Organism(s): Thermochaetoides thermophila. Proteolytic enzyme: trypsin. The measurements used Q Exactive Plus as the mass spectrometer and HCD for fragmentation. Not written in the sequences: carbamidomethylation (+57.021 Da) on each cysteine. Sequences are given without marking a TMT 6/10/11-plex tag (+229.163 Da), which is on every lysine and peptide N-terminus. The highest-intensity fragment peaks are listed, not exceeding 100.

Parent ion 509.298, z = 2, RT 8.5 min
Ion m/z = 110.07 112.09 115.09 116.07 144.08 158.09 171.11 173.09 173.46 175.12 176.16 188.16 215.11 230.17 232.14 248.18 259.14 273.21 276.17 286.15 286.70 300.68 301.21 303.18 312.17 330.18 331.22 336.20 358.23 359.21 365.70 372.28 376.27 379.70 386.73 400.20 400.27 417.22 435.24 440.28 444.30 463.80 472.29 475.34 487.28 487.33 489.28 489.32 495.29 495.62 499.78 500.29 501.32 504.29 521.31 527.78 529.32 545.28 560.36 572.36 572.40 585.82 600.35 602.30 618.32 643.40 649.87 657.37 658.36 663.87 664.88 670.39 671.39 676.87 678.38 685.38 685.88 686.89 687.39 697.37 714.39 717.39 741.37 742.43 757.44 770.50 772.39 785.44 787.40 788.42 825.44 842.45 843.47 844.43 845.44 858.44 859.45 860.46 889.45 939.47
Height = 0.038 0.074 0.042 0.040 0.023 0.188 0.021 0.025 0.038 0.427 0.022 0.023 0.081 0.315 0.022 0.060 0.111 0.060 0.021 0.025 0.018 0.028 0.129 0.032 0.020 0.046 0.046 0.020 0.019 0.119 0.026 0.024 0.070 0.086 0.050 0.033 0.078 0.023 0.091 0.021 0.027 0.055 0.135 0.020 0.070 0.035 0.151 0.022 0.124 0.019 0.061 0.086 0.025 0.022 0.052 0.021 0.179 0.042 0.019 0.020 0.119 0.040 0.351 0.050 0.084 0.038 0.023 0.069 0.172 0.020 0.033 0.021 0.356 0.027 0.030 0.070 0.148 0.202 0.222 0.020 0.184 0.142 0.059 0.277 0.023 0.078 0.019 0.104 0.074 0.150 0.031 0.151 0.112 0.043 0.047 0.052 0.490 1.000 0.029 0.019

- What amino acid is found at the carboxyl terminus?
  R, arginine.

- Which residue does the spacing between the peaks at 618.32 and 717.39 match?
  The two peaks differ by 99.07; this matches valine (V), residue mass 99.07.

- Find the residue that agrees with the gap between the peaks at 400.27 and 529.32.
  The residue matching the gap of 129.05 is glutamate (E), residue mass 129.04.

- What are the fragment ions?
  y1 175.12 | y2 276.17 | y5 489.28 | y6 618.32 | y7 717.39 | b1 301.21 | b2 400.27 | b3 529.32 | b4 600.35 | b5 671.39 | b6 742.43 | b7 843.47 | y1-NH3 158.09 | y2-NH3 259.14 | y3-NH3 330.18 | a1 273.21 | a2 372.28 | a3 501.32 | a4 572.36 | a5 643.40 | p-H2O^2 500.29 | imm R-NH3 112.09 | whole tag 230.17

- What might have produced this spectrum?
  AVEAAATR
ID confidence: 0.99
Competing matches: none in contention

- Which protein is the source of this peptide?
  T-complex protein 1 subunit beta (CTHT_0000220, G0RXS5, Chaetomium thermophilum), residues 417 to 424.

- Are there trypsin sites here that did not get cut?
  Missed sites: 0.

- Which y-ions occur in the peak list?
  y1, y2, y5, y6 and y7.

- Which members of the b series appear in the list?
  b1, b2, b3, b4, b5, b6 and b7.